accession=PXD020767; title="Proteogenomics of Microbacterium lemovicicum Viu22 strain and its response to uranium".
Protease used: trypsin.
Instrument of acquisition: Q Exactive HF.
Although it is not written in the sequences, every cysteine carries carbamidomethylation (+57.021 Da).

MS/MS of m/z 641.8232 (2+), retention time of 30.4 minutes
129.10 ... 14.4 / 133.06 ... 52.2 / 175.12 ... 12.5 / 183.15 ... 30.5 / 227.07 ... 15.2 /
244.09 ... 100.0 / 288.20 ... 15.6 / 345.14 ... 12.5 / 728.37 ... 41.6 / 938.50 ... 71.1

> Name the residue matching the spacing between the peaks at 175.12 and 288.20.
The observed gap, 113.08, agrees with the residue mass of leucine or isoleucine (L/I), 113.08.

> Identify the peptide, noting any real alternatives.
- DQTPLSSHELR (prob. 99%)

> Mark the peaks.
175.12 y1 | 227.07 b2-NH3 | 244.09 b2 | 288.20 y2 | 345.14 b3 | 728.37 y6 | 938.50 y8

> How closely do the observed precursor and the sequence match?
Expected m/z 641.8229; deviation +0.4 ppm.